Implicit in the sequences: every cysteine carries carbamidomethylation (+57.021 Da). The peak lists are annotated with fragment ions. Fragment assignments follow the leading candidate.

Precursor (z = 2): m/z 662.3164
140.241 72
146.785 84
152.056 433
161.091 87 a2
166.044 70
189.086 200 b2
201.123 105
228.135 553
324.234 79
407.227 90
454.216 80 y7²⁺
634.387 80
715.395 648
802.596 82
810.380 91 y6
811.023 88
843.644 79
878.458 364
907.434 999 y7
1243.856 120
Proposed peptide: STLDPEFEVMR
How sure: 0.90
Other candidates: nothing close
Formula: C57H90N14O20S; Mass error: +0.4 ppm; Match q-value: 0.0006; Source protein: Nuclear pore complex protein Nup85 (npp-2, Q22078); Species: Caenorhabditis elegans; Observed mass: 1322.618 Da; Order taken from the database: S1-T2, L3-D4, E6-R11

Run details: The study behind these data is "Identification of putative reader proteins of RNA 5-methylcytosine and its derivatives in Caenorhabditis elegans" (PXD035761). Sample organism: Caenorhabditis elegans. Recorded for this sample: material: whole worm lysate, RNA bait pulldown; time: gravid adult; medium: NGM plates with E. coli HB101. The protease used was trypsin. Measurements were performed with Q Exactive as the instrument. Where isotope peaks gave a fragment's charge, it was converted to its singly charged m/z.